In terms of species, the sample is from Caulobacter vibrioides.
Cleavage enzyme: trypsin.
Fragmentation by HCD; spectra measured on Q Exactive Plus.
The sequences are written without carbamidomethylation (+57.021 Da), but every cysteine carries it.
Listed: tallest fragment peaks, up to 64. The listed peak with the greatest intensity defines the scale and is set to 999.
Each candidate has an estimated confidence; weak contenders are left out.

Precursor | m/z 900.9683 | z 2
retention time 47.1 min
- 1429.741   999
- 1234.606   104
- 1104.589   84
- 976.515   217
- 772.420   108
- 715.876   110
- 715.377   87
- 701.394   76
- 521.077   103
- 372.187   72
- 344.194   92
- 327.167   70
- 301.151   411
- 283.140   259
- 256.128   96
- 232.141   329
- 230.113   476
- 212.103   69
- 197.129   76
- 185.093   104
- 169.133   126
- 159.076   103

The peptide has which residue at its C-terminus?
It is arginine (R).

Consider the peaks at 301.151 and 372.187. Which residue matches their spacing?
The residue matching the gap of 71.036 is alanine (A), residue mass 71.037.

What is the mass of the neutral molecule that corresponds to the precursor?
1799.922 Da, calculated as (m/z − 1.00728) × 2.

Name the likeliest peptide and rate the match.
SAAAAPVEQGFAIQLDGR, probability 99%

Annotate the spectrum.
mz,ion
159.076,b2
169.133,PV-CO internal
197.129,PV internal
212.103,b3-H2O
230.113,b3
232.141,y2
283.140,b4-H2O
301.151,b4
344.194,a5
372.187,b5
701.394,y6
715.377,y13^2+
715.876,y13^2+ isotope
772.420,y7
976.515,y9
1104.589,y10
1429.741,y13

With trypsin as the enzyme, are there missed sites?
Zero missed sites.

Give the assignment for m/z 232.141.
It is y2 at m/z 232.141: the last 2 residues (GR), charge 1+.